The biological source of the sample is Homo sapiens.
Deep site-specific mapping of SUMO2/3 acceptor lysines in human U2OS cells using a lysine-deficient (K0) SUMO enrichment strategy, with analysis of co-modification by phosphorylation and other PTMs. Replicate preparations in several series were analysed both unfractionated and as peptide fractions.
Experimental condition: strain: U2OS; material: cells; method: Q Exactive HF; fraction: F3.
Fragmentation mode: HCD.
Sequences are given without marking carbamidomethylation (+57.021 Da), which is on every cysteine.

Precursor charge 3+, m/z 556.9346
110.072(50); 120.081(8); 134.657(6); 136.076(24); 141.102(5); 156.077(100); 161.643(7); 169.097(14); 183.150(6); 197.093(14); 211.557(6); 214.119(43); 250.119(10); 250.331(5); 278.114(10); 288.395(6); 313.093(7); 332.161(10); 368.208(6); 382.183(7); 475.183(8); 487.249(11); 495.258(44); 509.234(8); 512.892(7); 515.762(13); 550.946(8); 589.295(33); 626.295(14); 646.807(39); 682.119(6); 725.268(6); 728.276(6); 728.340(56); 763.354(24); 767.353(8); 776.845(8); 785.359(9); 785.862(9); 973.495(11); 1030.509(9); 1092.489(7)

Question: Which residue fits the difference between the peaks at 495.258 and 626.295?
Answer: The residue matching the gap of 131.037 is methionine (M), residue mass 131.040.

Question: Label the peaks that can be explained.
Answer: y1 at 156.077; y4 at 495.258; y5 at 626.295; y6 at 763.354; y6^2 at 382.183; y8 at 973.495; y8^2 at 487.249; y9 at 1030.509; y9^2 at 515.762; y10^2 at 589.295; y11^2 at 646.807; y12^2 at 728.340; y13^2 at 785.359; b2 at 214.119; y13-NH3^2 at 776.845; b2-NH3 at 197.093; b4-NH3 at 475.183; int(NY-CO) at 250.119; int(NY) at 278.114; immonium H at 110.072; immonium F at 120.081; immonium Y at 136.076; y13^2 iso1 at 785.862

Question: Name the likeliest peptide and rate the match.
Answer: VNYDFGPIHMPLEH 99%